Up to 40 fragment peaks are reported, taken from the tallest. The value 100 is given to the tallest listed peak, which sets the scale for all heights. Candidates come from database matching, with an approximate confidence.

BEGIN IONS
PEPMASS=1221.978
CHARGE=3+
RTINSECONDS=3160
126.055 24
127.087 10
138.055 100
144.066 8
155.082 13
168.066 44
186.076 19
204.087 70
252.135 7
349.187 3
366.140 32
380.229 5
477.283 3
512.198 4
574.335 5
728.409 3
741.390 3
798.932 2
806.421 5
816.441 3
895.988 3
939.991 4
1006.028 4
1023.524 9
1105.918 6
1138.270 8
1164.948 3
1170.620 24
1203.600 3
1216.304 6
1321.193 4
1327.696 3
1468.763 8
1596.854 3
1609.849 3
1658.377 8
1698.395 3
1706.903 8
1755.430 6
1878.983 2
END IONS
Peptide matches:
#1 GPPPPPGKPQGPPPQGGNKPQGPPPPGKPQGPPAQGGSK (0.90)
Elemental formula: C164H255N49O47 | Share of listed intensity explained: 32% | Bonds covered: 11 of 38 | Species: Homo sapiens
Peak identities:
y8 741.390
y11 1023.524
y17 1596.854
y17++ 798.932
y20 1878.983
y20++ 939.991
y28++ 1327.696
y31++ 1468.763
y34++ 1609.849
y35++ 1658.377
y36++ 1706.903
y36+++ 1138.270
y37++ 1755.430
y37+++ 1170.620
b2 155.082
b3 252.135
b4 349.187
b8 728.409
b21++ 1006.028
b28++ 1321.193
y36-NH3++ 1698.395
a2 127.087
precursor-NH3+++ 1216.304
internal PPGK 380.229
internal PPPGK 477.283
internal PPPPGK 574.335

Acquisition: The sample originates from Homo sapiens. Sample details: material: stimulated saliva; extract: LysC and trypsin digest; method: nano-LC C18 reversed phase, Q Exactive HF, top12 DDA HCD. Tandem mass spectra were obtained by HCD.